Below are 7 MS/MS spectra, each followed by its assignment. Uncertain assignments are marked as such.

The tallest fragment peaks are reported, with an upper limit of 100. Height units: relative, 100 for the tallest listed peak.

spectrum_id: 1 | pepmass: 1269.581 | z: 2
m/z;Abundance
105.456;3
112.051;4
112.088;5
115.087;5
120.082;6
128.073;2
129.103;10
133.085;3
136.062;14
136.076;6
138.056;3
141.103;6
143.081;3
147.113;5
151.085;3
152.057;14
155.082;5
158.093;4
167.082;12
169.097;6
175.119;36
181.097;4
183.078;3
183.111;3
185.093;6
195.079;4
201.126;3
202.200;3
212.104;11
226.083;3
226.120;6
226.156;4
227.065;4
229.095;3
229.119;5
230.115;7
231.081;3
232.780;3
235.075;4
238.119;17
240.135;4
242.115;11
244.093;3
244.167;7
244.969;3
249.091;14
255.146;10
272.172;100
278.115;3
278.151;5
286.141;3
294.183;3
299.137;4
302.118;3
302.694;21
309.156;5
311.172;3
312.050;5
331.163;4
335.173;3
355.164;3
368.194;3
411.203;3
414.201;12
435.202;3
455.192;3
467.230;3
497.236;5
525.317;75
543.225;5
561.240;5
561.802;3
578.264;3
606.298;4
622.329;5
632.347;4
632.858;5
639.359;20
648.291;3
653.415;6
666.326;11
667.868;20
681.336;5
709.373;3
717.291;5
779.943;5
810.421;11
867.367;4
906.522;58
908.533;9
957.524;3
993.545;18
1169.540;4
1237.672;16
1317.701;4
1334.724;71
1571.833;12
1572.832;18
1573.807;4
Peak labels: none made
Best candidate: not identified

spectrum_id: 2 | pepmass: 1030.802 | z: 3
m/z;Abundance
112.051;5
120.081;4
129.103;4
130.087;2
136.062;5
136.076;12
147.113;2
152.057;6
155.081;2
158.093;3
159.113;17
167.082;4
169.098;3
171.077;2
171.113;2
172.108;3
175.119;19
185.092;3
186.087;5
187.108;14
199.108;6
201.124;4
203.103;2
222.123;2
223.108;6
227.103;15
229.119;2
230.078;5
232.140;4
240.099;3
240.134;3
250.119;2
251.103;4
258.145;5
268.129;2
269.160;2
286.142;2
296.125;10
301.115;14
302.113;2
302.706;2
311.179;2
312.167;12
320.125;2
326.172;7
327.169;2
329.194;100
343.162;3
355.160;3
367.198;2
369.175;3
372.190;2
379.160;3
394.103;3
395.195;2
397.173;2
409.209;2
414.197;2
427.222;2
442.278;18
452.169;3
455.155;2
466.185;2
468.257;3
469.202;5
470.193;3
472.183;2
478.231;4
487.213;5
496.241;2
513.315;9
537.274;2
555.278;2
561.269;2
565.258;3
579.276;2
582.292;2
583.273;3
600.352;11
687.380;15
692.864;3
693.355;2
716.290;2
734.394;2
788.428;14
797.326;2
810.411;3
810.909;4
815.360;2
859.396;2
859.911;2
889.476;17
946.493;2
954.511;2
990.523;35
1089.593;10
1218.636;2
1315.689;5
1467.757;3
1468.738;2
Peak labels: 175.119 = y1; 232.140 = y2; 329.194 = y3; 442.278 = y4; 513.315 = y5; 600.352 = y6; 687.380 = y7; 788.428 = y8; 889.476 = y9; 990.523 = y10; 1089.593 = y11; 1218.636 = y12; 1315.689 = y13; 187.108 = b2; 258.145 = b3; 372.190 = b4; 487.213 = b5; 158.093 = y1-NH3; 311.179 = y3-H2O; 312.167 = y3-NH3; 692.864 = y14-H3PO4 2+; 169.098 = b2-H2O; 240.134 = b3-H2O; 355.160 = b4-NH3; 469.202 = b5-H2O; 470.193 = b5-NH3; 582.292 = b6-H2O; 583.273 = b6-NH3; 159.113 = a2; 155.081 = int(PG); 171.113 = int(VA); 185.092 = int(TT-H2O); 186.087 = int(AN); 199.108 = int(PE-CO); 201.124 = int(VT); 203.103 = int(TT); 223.108 = int(SY-CO); 227.103 = int(PE); 229.119 = int(DL); 230.078 = int(ND); 251.103 = int(SY); 286.142 = int(DAV); 301.115 = int(AND); 326.172 = int(PEV); 343.162 = int(NDL); 394.103 = int(S[Phospho]PE); 414.197 = int(ANDL); 427.222 = int(PEVT); 136.076 = Imm-Y; 302.113 = int(AND) 13C; 327.169 = int(PEV) 13C; 693.355 = y14-H3PO4 2+ 13C
Best candidate: SVANDLNGNDAVSYSTS[Phospho]PEVTTTSSALPGR
Match confidence: moderate
Not ruled out: SVANDLNGNDAVSYS[Phospho]TSPEVTTTSSALPGR, very low; SVANDLNGNDAVS[Phospho]YSTSPEVTTTSSALPGR, very low
Same sequence; the site is what is uncertain.

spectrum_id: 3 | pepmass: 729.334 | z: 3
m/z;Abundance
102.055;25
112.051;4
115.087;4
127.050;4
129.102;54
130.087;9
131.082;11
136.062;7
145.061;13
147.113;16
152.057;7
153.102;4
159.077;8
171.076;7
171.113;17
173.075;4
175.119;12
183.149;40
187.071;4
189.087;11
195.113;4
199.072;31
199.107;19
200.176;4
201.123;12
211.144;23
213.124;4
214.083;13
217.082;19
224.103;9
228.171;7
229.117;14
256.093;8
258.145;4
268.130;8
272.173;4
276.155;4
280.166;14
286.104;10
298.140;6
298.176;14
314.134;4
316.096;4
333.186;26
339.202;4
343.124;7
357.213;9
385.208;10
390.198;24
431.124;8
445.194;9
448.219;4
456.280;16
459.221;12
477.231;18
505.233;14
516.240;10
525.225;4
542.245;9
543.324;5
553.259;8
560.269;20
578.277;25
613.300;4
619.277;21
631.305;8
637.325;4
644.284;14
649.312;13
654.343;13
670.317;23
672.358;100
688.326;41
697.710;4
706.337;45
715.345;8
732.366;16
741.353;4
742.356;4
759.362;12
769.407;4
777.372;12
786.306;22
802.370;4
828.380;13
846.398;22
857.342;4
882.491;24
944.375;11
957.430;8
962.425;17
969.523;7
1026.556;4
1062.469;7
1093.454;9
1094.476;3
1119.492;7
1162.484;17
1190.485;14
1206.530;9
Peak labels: 147.113 = y1; 276.155 = y2; 390.198 = y4; 477.231 = y5; 578.277 = y6; 649.312 = y7; 706.337 = y8; 777.372 = y9; 944.375 = y10; 228.171 = b2; 357.213 = b3; 456.280 = b4; 672.358 = b6; 769.407 = b7; 385.208 = b7 2+; 882.491 = b8; 969.523 = b9; 1026.556 = b10; 129.102 = y1-H2O; 130.087 = y1-NH3; 258.145 = y2-H2O; 459.221 = y5-H2O; 560.269 = y6-H2O; 631.305 = y7-H2O; 688.326 = y8-H2O; 759.362 = y9-H2O; 846.398 = y10-H3PO4; 1062.469 = y12-H3PO4; 1119.492 = y13-H3PO4; 1206.530 = y14-H3PO4; 857.342 = y18-NH3 2+; 211.144 = b2-NH3; 339.202 = b3-H2O; 654.343 = b6-H2O; 613.300 = b12-NH3 2+; 200.176 = a2; 127.050 = int(SG-H2O); 145.061 = int(SG); 159.077 = int(GE-CO); 171.076 = int(TS-H2O); 187.071 = int(GE); 189.087 = int(TS); 199.072 = int(SE-H2O); 201.123 = int(LS); 217.082 = int(SE); 229.117 = int(VE); 280.166 = int(PLS-H2O); 298.176 = int(PLS); 314.134 = int(SEP); 445.194 = int(EVSE); 102.055 = Imm-E
Best candidate: KVEVSEPLSGSES[Phospho]AGATSGGEK
Match confidence: moderate
Not ruled out: KVEVSEPLSGSESAGAT[Phospho]SGGEK, very low; KVEVSEPLSGSESAGATS[Phospho]GGEK, very low
Same sequence; the site is what is uncertain.

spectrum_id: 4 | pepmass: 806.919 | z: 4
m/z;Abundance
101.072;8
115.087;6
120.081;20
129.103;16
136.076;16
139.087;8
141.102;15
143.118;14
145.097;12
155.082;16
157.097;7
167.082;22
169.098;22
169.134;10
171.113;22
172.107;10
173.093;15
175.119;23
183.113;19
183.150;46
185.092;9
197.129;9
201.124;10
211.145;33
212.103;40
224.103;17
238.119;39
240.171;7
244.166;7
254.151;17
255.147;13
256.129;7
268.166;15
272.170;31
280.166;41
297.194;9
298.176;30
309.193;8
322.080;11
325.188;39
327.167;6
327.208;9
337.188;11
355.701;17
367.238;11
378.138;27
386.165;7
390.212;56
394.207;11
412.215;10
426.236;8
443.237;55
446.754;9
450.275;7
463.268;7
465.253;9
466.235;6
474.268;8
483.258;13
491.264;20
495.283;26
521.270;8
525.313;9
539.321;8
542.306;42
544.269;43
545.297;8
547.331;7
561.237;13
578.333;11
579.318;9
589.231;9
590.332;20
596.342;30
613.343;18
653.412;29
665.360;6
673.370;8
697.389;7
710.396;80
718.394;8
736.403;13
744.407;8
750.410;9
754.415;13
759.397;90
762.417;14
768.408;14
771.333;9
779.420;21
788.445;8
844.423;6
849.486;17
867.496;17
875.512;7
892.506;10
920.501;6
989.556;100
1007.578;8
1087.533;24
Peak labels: none made
Best candidate: not identified

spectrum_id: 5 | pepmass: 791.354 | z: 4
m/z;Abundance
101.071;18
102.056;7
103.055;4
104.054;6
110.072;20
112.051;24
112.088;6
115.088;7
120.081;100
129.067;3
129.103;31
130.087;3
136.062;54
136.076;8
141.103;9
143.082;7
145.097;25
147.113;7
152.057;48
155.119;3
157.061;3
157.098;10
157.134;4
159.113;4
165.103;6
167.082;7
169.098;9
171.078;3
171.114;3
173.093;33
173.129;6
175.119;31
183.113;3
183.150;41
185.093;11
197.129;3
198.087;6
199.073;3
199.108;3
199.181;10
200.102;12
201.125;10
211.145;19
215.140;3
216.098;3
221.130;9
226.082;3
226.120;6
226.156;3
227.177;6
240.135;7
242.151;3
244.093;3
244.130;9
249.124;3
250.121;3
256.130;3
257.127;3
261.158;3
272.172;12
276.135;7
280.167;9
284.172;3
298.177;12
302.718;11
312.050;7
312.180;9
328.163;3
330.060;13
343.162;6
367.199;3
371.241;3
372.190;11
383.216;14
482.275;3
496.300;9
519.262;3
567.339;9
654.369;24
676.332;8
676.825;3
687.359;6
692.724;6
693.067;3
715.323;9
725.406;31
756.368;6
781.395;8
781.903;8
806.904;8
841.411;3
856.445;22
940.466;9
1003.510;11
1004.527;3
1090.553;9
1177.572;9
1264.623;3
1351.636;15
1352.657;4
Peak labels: none made
Best candidate: no peptide assigned

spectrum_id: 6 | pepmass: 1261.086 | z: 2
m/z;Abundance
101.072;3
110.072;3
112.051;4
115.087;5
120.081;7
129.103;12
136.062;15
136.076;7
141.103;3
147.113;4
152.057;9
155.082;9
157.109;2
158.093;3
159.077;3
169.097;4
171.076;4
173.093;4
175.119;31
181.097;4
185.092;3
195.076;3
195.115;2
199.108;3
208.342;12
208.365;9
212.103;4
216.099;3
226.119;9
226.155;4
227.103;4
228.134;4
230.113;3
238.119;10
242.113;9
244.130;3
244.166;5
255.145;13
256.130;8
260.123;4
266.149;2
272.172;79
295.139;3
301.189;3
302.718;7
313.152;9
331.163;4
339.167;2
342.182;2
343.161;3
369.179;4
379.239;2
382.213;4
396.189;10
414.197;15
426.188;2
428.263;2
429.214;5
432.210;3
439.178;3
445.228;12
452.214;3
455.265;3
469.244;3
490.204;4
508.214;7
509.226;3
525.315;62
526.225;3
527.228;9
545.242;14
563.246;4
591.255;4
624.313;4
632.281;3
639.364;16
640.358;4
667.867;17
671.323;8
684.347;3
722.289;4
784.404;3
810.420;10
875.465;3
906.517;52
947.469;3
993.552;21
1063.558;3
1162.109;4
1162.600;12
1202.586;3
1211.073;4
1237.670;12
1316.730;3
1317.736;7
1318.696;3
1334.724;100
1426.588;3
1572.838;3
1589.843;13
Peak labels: none made
Best candidate: no peptide assigned

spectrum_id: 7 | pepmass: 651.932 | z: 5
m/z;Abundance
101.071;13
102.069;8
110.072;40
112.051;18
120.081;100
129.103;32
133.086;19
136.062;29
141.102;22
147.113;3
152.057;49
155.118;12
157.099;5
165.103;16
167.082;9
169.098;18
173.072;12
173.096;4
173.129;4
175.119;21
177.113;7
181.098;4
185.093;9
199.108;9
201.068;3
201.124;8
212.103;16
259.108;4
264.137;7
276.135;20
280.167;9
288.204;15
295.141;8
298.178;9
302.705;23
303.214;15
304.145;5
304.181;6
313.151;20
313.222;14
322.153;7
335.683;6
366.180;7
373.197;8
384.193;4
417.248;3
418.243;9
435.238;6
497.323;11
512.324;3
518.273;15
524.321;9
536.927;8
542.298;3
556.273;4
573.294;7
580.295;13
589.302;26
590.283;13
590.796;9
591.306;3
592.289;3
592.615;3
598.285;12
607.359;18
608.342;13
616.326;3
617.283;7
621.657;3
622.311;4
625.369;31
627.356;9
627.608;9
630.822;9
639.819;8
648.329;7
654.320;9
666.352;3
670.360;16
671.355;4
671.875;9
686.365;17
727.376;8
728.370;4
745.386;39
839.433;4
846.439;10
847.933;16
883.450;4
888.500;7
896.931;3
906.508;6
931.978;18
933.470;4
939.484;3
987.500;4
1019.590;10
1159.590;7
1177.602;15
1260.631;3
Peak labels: none made
Best candidate: unidentified

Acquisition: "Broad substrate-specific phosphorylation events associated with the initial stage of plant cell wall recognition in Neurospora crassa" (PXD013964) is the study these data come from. Taxon: Neurospora crassa. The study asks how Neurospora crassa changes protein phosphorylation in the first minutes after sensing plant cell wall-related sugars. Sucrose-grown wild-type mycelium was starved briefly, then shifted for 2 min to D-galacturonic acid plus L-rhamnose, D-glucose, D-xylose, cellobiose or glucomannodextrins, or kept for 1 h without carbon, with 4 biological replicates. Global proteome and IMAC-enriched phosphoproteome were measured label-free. Run on Q Exactive.